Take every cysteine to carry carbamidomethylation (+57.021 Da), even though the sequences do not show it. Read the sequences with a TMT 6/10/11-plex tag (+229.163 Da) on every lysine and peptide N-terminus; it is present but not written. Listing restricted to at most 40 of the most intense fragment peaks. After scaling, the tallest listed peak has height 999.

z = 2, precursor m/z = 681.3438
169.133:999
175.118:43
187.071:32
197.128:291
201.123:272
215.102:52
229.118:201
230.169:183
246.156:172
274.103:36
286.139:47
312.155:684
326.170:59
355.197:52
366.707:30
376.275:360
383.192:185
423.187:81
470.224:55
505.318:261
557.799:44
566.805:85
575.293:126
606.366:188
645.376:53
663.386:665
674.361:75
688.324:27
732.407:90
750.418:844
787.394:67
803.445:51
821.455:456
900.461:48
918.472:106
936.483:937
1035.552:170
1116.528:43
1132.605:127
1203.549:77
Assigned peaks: 175.118 (y1+ +R), 246.156 (y2+ +A), 688.324 (y6+), 787.394 (y7+ +V), 575.293 (b3+ +TED), 674.361 (b4+ +V), 900.461 (b6+ +PE), 1116.528 (b8+ +TD), 230.169 (whole tag)
Interpretation: TEDVPETDAR, 55%
Precursor neutral mass: 1360.673 Da

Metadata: The specimen is from Mus musculus. Sample details: strain: C57BL/6N; sex: male and female mixed in TMT set. Protein cleavage by trypsin. Precursors were fragmented using HCD; instrument: Orbitrap Exploris 240.